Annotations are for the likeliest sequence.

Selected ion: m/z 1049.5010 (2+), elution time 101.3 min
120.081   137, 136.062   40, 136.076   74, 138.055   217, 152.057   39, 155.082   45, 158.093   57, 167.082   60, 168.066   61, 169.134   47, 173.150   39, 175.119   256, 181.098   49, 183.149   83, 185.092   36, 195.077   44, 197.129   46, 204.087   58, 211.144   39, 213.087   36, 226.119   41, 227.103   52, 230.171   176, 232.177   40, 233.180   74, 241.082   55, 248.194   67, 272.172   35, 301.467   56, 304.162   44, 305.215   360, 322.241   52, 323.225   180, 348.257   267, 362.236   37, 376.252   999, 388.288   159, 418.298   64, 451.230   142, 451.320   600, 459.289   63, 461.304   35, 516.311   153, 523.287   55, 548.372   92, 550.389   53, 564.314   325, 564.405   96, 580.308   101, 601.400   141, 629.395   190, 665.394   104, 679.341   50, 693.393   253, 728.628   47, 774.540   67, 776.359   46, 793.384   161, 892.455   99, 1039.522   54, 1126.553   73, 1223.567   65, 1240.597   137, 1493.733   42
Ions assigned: 376.25 [b1]; 305.22 [whole tag]; 564.31 [y4]; 348.26 [a1]; 175.12 [y1]; 629.40 [b4-98]; 793.38 [y6]; 516.31 [b3-98]; 451.23 [y3]; 120.08 [F immonium]; 1240.60 [y10]; 892.46 [y7]; 1126.55 [y9]; 1223.57 [y10-17]; 459.29 [b2-98]; 158.09 [y1-17]; 1039.52 [y8]; 679.34 [y5]; 776.36 [y6-17]; 304.16 [y2]
Sequence: (tmtpro)-AT(ph)GIMNSFVNDIFER, secure
Molecular formula: C83[13C]7H142N21[15N]2O30PS; Explained intensity: 49%; Bonds covered: 11 of 14; From protein: Core Histone H2A/H2B/H3 domain-containing protein (H2bc22, Q8C622); Residues: 59-73

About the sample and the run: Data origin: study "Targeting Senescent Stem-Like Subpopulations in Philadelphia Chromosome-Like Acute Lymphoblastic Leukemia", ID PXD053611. Sample organism: Mus musculus. Sample conditions: run type: fraction series; material: leukemia cells from xenograft; health: CRLF2-rearranged Ph-like B-cell acute lymphoblastic leukemia; treatment: ruxolitinib in vivo; extract: TiO2 phosphopeptide enrichment; mixed channels: ruxolitinib 0, 3, 7, 28, 56 days in two xenograft models; fraction: 16. The digest was prepared with trypsin. The peptide ions were fragmented by HCD; the mass spectrometer was Q Exactive HF.